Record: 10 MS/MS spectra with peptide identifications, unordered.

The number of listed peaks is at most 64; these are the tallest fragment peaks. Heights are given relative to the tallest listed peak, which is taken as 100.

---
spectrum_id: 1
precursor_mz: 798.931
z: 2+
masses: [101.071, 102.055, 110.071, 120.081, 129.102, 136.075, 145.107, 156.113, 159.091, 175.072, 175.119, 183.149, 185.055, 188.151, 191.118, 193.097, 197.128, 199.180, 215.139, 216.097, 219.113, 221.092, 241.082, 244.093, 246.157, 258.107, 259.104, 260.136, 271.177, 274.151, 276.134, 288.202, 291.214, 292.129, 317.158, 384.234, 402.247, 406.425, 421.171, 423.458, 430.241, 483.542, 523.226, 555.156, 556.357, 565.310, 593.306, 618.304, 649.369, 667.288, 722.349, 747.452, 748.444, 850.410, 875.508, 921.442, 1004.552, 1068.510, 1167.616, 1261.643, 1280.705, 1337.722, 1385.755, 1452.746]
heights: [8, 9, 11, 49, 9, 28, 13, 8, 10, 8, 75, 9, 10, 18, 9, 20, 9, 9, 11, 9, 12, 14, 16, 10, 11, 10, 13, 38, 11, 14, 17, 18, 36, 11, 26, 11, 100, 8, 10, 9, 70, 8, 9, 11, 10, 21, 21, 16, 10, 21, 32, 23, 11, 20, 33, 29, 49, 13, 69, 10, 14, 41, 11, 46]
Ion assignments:
  175.119 y1+
  288.202 y2+
  747.452 y6+
  875.508 y7+
  1004.552 y8+
  1167.616 y9+
  1280.705 y10+
  1337.722 y11+
  260.136 b1+
  317.158 b2+
  430.241 b3+
  593.306 b4+
  722.349 b5+
  850.410 b6+
  921.442 b7+
  1068.510 b8+
  271.177 y2-NH3+
  402.247 a3+
  565.310 a4+
  191.118 internal-AF-CO
  219.113 internal-AF
  258.107 internal-EQ
  276.134 internal-FQ
  421.171 internal-YEQ
  101.071 immonium Q
  102.055 immonium E
  120.081 immonium F
  136.075 immonium Y
Top candidate: (itraq4)-DGLYEQAFQLLR (0.99)
Elemental formula: C70[13C]3H113N18[15N]O21 | Theoretical neutral mass: 1595.8429 Da | Source protein: Tumor necrosis factor receptor type 1-associated DEATH domain protein (Tradd, Q3U0V2) | Protein positions: 257-268 | Residues the ladder does not order: Q9-L10

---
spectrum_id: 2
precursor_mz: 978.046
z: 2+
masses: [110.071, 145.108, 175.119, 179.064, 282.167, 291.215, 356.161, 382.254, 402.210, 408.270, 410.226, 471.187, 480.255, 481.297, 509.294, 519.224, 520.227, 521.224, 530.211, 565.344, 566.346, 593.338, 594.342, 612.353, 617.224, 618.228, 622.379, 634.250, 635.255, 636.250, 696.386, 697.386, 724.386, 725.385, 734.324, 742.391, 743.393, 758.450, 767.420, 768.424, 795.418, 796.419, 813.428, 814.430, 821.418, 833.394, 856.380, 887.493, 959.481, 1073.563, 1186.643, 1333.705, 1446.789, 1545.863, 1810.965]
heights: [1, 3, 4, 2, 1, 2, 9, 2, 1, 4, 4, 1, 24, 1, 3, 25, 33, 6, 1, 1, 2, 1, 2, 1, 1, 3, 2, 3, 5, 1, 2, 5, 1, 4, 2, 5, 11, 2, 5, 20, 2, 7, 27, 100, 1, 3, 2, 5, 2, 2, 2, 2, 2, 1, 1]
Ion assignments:
  175.119 y1+
  758.450 y7+
  887.493 y8+
  1073.563 y10+
  1186.643 y11+
  1333.705 y12+
  1446.789 y13+
  1545.863 y14+
  282.167 b1+
  410.226 b2+
  509.294 b3+
  622.379 b4+
  481.297 a3+
  110.071 immonium H
  145.108 tag ion
Top candidate: (itraq4)-HQVLFIADEIQTGLAR (0.90)
Elemental formula: C85[13C]3H143N24[15N]O25 | Theoretical neutral mass: 1954.0758 Da | Source protein: Ornithine aminotransferase, mitochondrial (Oat, P29758) | Protein positions: 256-271 | Residues the ladder does not order: A7-D8, I10-A15

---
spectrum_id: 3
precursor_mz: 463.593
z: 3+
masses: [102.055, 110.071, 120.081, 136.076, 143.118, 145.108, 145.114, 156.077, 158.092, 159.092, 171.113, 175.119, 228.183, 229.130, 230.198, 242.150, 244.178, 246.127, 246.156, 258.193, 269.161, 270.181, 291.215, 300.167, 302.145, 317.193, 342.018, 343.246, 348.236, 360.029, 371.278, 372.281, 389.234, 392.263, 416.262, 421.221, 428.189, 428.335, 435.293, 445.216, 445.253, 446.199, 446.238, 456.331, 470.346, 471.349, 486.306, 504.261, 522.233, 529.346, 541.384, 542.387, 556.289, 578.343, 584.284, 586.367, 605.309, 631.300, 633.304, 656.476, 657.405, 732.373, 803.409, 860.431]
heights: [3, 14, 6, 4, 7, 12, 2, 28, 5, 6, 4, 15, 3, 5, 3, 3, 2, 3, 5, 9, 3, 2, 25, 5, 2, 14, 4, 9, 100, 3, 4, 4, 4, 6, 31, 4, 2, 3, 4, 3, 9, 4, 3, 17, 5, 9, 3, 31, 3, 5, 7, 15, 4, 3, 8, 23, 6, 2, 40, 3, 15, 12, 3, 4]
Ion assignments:
  175.119 y1+
  246.156 y2+
  317.193 y3+
  416.262 y4+
  529.346 y5+
  586.367 y6+
  657.405 y7+
  258.193 b1+
  389.234 b2+
  504.261 b3+
  633.304 b4+
  732.373 b5+
  803.409 b6+
  860.431 b7+
  158.092 y1-NH3+
  229.130 y2-NH3+
  300.167 y3-NH3+
  230.198 a1+
  605.309 a4+
  242.150 internal-AGI
  270.181 internal-GIV
  102.055 immonium E
  145.108 tag ion
Top candidate: (itraq4)-LMDEVAGIVAAR (0.99)
Elemental formula: C57[13C]3H105N16[15N]O18S | Theoretical neutral mass: 1387.7615 Da | Source protein: Cytosolic acyl coenzyme A thioester hydrolase (Acot7, Q91V12) | Protein positions: 254-265 | Residues the ladder does not order: none

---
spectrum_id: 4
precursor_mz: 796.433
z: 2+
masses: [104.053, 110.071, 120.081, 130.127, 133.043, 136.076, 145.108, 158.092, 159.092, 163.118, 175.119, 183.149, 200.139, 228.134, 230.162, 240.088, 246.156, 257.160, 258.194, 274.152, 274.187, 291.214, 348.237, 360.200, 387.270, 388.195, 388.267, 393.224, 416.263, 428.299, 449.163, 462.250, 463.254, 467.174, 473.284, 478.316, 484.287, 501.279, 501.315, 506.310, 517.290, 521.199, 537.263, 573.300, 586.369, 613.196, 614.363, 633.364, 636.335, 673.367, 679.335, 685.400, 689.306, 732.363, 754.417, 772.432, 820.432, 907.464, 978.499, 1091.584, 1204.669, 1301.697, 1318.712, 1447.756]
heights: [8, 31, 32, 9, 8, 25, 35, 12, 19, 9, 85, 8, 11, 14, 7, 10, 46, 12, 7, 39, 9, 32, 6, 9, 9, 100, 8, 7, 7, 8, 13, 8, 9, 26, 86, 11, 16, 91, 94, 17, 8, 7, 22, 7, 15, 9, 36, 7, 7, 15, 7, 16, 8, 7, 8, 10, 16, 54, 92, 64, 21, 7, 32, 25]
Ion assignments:
  175.119 y1+
  274.187 y2+
  387.270 y3+
  501.315 y4+
  673.367 y6+
  820.432 y7+
  907.464 y8+
  978.499 y9+
  1091.584 y10+
  1204.669 y11+
  1318.712 y12+
  274.152 b1+
  388.195 b2+
  501.279 b3+
  614.363 b4+
  685.400 b5+
  772.432 b6+
  158.092 y1-NH3+
  257.160 y2-NH3+
  484.287 y4-NH3+
  1301.697 y12-NH3+
  754.417 b6-H2O+
  246.156 a1+
  360.200 a2+
  473.284 a3+
  586.369 a4+
  200.139 internal-NL-CO
  228.134 internal-NL
  120.081 immonium F
  145.108 tag ion
Top candidate: (itraq4)-ENLLASFGDNIVR (0.99)
Elemental formula: C67[13C]3H114N19[15N]O22 | Theoretical neutral mass: 1590.8488 Da | Source protein: JmjC domain-containing protein 8 (Jmjd8, Q3TA59) | Protein positions: 89-101 | Residues the ladder does not order: G8-D9

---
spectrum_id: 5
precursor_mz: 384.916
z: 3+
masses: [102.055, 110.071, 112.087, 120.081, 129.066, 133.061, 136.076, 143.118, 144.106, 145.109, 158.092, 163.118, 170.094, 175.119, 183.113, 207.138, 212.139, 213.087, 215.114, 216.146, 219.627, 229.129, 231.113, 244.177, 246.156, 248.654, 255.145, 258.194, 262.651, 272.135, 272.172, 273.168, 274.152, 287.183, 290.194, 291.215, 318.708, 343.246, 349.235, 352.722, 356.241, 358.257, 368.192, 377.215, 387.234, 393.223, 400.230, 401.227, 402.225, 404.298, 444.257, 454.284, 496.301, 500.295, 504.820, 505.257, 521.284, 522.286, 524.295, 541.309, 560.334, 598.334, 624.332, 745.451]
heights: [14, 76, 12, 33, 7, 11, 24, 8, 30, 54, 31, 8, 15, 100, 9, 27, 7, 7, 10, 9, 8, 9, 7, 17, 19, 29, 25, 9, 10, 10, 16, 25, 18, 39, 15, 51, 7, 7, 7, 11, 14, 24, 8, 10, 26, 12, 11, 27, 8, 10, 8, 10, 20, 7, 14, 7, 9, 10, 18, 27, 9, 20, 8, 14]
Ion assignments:
  175.119 y1+
  272.172 y2+
  444.257 y4+
  541.309 y5+
  244.177 b1+
  343.246 b2+
  158.092 y1-NH3+
  255.145 y2-NH3+
  112.087 immonium R-NH3
  145.109 tag ion
Top candidate: (itraq4)-VVLRPTAPR (0.99)
Elemental formula: C49[13C]3H93N16[15N]O12 | Theoretical neutral mass: 1151.7261 Da | Source protein: Complement C4-B (C4b, P01029) | Protein positions: 1236-1244 | Residues the ladder does not order: L3-R4, T6-A7

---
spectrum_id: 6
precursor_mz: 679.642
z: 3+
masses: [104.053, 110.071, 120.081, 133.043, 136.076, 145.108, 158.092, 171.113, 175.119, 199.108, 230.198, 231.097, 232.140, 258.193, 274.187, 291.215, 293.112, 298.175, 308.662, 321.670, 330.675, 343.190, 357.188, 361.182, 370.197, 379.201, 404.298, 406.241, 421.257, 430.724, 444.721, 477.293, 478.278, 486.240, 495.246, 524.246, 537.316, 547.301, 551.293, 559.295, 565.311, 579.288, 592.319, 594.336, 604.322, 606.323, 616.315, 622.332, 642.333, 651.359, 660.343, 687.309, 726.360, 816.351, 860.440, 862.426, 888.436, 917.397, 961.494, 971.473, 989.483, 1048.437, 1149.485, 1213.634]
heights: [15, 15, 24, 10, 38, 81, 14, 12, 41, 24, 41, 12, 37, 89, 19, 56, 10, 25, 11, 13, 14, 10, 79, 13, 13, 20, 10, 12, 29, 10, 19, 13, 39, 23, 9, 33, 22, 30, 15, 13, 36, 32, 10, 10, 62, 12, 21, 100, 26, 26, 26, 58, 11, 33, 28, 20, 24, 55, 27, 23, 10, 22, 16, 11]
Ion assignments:
  175.119 y1+
  232.140 y2+
  361.182 y3+
  524.246 y4+
  687.309 y5+
  816.351 y6+
  917.397 y7+
  1048.437 y8+
  1149.485 y9+
  559.295 b3+
  660.343 b4+
  330.675 b4++
  379.201 b5++
  888.436 b6+
  444.721 b6++
  989.483 b7+
  495.246 b7++
  158.092 y1-NH3+
  642.333 b4-H2O+
  321.670 b4-H2O++
  370.197 b5-H2O++
  971.473 b7-H2O+
  486.240 b7-H2O++
  860.440 a6+
  961.494 a7+
  104.053 immonium M
  136.076 immonium Y
  145.108 tag ion
Top candidate: (itraq4)-REETPMTMTEYYEGR (0.99)
Elemental formula: C83[13C]3H133N22[15N]O30S2 | Theoretical neutral mass: 2035.9101 Da | Source protein: Dynein regulatory complex subunit 7 (Drc7, Q6V3W6) | Protein positions: 543-557 | Residues the ladder does not order: R1-E3

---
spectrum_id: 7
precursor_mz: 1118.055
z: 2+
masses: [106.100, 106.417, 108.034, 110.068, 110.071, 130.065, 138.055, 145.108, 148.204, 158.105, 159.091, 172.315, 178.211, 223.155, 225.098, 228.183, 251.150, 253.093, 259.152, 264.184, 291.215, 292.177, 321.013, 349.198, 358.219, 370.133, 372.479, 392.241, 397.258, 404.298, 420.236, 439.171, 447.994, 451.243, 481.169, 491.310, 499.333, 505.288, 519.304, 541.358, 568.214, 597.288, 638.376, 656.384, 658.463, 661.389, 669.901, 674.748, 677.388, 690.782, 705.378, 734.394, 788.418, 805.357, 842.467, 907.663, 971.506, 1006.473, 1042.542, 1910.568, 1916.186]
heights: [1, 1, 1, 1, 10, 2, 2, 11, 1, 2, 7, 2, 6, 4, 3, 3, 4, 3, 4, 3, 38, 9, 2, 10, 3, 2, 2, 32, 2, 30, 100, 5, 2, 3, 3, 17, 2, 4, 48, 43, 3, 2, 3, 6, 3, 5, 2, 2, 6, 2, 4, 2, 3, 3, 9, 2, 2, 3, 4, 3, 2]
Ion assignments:
  291.215 y1+
  404.298 y2+
  541.358 y3+
  656.384 y4+
  842.467 y5+
  971.506 y6+
  1042.542 y7+
  292.177 b1+
  349.198 b2+
  420.236 b3+
  519.304 b4+
  705.378 b5+
  638.376 y4-H2O+
  788.418 b6-H2O+
  264.184 a1+
  392.241 a3+
  491.310 a4+
  677.388 a5+
  223.155 internal-HL-CO
  225.098 internal-DH-CO
  251.150 internal-HL
  253.093 internal-DH
  439.171 internal-WDH
  568.214 internal-EWDH
  110.071 immonium H
  159.091 immonium W
  145.108 tag ion
Top candidate: (itraq4)-FGAVWTGDNTAEWDHLK(itraq4) (0.99)
Elemental formula: C97[13C]6H147N25[15N]2O29 | Theoretical neutral mass: 2234.1000 Da | Source protein: Neutral alpha-glucosidase AB (Ganab, Q8BHN3) | Protein positions: 611-627 | Residues the ladder does not order: T6-T10

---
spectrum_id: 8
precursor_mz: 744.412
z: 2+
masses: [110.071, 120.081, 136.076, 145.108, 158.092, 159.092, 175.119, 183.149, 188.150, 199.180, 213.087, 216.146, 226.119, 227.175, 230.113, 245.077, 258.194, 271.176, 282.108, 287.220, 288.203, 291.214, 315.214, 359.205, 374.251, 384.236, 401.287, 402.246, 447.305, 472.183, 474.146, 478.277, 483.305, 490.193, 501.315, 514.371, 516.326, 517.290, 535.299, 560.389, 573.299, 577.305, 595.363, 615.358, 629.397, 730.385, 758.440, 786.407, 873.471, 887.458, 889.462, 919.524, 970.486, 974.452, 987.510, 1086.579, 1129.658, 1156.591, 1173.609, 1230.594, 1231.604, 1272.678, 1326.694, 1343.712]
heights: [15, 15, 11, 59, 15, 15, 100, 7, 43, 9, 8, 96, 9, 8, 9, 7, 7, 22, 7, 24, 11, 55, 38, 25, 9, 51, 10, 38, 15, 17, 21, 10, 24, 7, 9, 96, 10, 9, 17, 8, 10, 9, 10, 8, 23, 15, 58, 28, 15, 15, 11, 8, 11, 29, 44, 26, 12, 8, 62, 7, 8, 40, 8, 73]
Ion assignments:
  175.119 y1+
  288.203 y2+
  401.287 y3+
  514.371 y4+
  629.397 y5+
  758.440 y6+
  873.471 y7+
  987.510 y8+
  1086.579 y9+
  1173.609 y10+
  1272.678 y11+
  216.146 b1+
  315.214 b2+
  402.246 b3+
  501.315 b4+
  615.358 b5+
  730.385 b6+
  974.452 b8+
  158.092 y1-NH3+
  271.176 y2-NH3+
  970.486 y8-NH3+
  1156.591 y10-NH3+
  384.236 b3-H2O+
  483.305 b4-H2O+
  188.150 a1+
  287.220 a2+
  374.251 a3+
  199.180 internal-LL-CO
  227.175 internal-LL
  245.077 internal-DE
  474.146 internal-NDED
  145.108 tag ion
Top candidate: (itraq4)-AVSVNDEDLLLR (0.99)
Elemental formula: C61[13C]3H110N17[15N]O22 | Theoretical neutral mass: 1486.8113 Da | Source protein: Fibronectin type 3 and ankyrin repeat domains 1 protein (Fank1, Q9DAM9) | Protein positions: 117-128 | Residues the ladder does not order: none

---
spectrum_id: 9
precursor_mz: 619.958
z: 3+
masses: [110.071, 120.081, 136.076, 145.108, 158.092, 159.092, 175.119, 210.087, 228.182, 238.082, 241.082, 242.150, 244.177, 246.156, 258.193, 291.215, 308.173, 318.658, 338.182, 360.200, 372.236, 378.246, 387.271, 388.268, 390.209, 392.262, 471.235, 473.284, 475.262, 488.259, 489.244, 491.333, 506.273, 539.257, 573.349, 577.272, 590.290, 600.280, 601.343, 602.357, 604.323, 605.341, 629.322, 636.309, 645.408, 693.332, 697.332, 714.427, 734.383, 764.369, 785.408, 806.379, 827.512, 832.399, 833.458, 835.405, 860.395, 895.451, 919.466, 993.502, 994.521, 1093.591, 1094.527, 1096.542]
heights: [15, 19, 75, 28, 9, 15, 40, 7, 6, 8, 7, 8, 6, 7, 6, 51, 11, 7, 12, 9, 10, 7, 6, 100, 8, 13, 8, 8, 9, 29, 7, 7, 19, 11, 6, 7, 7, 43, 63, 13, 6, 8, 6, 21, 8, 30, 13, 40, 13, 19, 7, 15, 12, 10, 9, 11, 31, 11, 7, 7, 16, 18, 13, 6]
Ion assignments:
  175.119 y1+
  539.257 y5+
  636.309 y6+
  318.658 y6++
  693.332 y7+
  764.369 y8+
  835.405 y9+
  308.173 b1+
  471.235 b2+
  600.280 b3+
  697.332 b4+
  860.395 b5+
  158.092 y1-NH3+
  832.399 a5+
  136.076 immonium Y
  145.108 tag ion
Top candidate: (itraq4)-YYEPYYAAGPSYGGR (0.99)
Elemental formula: C85[13C]3H116N19[15N]O25 | Theoretical neutral mass: 1856.8491 Da | Source protein: Lipoma-preferred partner homolog (Lpp, Q8BFW7) | Protein positions: 297-311 | Residues the ladder does not order: S11-G14

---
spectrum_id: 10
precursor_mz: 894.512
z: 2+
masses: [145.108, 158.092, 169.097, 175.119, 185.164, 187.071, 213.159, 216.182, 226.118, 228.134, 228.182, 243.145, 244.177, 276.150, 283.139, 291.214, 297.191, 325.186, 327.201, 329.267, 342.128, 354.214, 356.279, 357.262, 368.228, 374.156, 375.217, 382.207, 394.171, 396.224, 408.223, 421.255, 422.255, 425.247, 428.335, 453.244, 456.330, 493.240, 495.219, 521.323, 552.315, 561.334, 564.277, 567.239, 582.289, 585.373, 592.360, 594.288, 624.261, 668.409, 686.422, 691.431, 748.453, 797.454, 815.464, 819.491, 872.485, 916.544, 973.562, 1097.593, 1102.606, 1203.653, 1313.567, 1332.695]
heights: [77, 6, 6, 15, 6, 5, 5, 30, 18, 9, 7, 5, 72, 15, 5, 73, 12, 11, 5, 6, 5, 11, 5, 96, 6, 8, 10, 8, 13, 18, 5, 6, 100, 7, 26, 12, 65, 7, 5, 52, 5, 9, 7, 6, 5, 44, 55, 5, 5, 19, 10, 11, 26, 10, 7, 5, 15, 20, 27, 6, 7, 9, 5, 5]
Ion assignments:
  291.214 y1+
  422.255 y2+
  521.323 y3+
  592.360 y4+
  691.431 y5+
  748.453 y6+
  819.491 y7+
  916.544 y8+
  973.562 y9+
  1102.606 y10+
  1203.653 y11+
  1332.695 y12+
  244.177 b1+
  357.262 b2+
  456.330 b3+
  585.373 b4+
  686.422 b5+
  815.464 b6+
  872.485 b7+
  1097.593 b10+
  668.409 b5-H2O+
  797.454 b6-H2O+
  216.182 a1+
  329.267 a2+
  428.335 a3+
  169.097 internal-PA
  185.164 internal-LV-CO
  187.071 internal-EG
  213.159 internal-LV
  226.118 internal-GPA
  228.134 internal-AGV
  283.139 internal-GPAG
  325.186 internal-PAGV
  327.201 internal-GVAV
  396.224 internal-PAGVA
  145.108 tag ion
Top candidate: (itraq4)-VLVETEGPAGVAVMK(itraq4) (0.99)
Elemental formula: C74[13C]6H138N18[15N]2O23S | Theoretical neutral mass: 1787.0106 Da | Source protein: Enoyl-CoA delta isomerase 1, mitochondrial (Eci1, P42125) | Protein positions: 34-48 | Residues the ladder does not order: none

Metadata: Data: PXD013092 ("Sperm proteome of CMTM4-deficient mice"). Taxonomy: Mus musculus. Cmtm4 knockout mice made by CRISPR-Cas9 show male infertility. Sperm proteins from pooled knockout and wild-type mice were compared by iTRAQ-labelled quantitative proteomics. Sample conditions: material: sperm; itraq mix: Cmtm4 knockout and wild type. Proteolysis was carried out with trypsin. The instrument was Q Exactive.